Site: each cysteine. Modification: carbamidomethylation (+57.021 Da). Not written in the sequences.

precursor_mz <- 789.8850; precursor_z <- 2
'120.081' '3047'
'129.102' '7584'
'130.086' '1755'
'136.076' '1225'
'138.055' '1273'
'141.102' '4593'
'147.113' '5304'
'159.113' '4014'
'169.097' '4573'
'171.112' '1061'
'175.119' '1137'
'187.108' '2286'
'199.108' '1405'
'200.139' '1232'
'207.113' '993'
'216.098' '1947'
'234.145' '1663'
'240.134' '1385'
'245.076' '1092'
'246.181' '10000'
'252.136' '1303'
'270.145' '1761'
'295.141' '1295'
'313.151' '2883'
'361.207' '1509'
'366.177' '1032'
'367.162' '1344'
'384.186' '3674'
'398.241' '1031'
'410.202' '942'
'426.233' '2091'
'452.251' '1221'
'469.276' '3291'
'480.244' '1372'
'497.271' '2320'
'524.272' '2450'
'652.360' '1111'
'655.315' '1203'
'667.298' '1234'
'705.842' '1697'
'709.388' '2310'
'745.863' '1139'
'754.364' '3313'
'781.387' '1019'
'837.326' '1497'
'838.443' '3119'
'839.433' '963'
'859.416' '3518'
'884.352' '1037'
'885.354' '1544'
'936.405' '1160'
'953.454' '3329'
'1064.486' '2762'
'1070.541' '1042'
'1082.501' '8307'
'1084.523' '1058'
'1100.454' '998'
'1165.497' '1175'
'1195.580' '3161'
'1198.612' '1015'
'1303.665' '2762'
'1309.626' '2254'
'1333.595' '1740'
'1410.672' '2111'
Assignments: 129.10 y1-H2O | 130.09 y1-NH3 | 136.08 immonium Y | 141.10 a2 | 147.11 y1 | 169.10 b2 | 171.11 internal PT-CO | 199.11 internal PT | 216.10 internal TN | 245.08 internal ED | 246.18 y2 | 252.14 b3-H2O | 270.15 b3 | 295.14 internal PTN-H2O | 313.15 internal PTN | 361.21 y3 | 366.18 b4-H2O | 367.16 b4-NH3 | 384.19 b4 | 426.23 internal PTNI | 469.28 a5 | 480.24 b5-NH3 | 497.27 b5 | 524.27 y4 | 652.36 y5 | 655.32 y11++ | 667.30 b12++ | 705.84 y12++ | 709.39 y6 | 745.86 y13-NH3++ | 754.36 y13++ | 838.44 y7 | 953.45 y8 | 1064.49 y9-H2O | 1082.50 y9 | 1195.58 y10 | 1309.63 y11 | 1333.60 b12 | 1410.67 y12
Ranking:
1) APTNIEDEGKYDVK (prob. 0.99)
Precursor error: -1.2 ppm | Share of listed intensity explained: 73% | Cleavages seen: 13 of 13 | Measured neutral mass: 1577.755 Da | Specificity: one end was not made by the enzyme

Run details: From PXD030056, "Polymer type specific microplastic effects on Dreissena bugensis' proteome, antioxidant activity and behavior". The sample was taken from Dreissena rostriformis bugensis. Sample details: material: digestive gland. Digest: trypsin. The experiment used Q Exactive HF-X as its mass spectrometer.